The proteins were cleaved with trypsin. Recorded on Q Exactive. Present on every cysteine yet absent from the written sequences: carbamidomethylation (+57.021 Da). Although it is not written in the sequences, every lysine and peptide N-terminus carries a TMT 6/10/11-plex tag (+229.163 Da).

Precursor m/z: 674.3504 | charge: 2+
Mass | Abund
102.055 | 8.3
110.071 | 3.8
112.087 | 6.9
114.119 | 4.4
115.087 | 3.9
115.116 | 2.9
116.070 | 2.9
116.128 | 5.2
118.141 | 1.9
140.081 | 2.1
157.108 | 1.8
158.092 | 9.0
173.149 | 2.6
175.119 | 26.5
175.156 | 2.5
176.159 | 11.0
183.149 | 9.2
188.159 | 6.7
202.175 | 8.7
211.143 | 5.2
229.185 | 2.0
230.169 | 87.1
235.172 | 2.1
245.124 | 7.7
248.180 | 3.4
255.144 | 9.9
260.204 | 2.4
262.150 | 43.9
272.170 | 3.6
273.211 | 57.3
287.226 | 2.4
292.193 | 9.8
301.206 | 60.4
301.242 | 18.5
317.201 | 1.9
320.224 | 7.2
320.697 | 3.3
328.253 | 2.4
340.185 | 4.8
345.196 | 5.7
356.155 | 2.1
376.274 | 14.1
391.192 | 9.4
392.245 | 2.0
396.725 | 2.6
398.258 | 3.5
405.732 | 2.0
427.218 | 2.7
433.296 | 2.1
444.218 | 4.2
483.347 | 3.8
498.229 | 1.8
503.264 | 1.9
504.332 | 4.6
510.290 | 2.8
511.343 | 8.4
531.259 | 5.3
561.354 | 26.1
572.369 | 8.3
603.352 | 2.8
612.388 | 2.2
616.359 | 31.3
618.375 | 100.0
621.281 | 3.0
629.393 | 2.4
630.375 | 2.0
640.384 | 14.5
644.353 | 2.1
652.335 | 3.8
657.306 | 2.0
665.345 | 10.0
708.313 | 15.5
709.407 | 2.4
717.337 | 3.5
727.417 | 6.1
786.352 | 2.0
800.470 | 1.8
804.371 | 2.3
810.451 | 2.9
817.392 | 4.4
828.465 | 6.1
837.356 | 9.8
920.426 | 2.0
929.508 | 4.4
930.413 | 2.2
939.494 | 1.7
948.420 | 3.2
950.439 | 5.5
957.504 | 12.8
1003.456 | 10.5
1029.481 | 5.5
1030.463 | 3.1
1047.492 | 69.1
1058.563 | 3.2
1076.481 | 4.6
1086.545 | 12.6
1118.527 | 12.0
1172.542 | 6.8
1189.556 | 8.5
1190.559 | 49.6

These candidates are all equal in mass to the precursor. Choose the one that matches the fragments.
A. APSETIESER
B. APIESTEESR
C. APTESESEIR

(B)

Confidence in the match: secure
Marked peaks:
230.169: cleaved tag
1047.492: y9
301.206: b1
273.211: a1
262.150: y2
175.119: y1
708.313: y6
640.384: b4
957.504: b7
1086.545: b8
665.345: parent-H2O²⁺
837.356: y7
391.192: y3
183.149: int. PI-CO
158.092: y1-NH3
511.343: b3
102.055: immonium E
245.124: y2-NH3
112.087: immonium R-NH3
727.417: b5
828.465: b6
1029.481: y9-H2O
950.439: y8
211.143: int. PI
340.185: int. PIE
929.508: a7
483.347: a3
398.258: b2
1030.463: y9-NH3
621.281: y5
810.451: b6-H2O
427.218: int. PIES
709.407: b5-H2O
612.388: a4
657.306: int. PIESTE
800.470: a6
157.108: y1-H2O
939.494: b7-H2O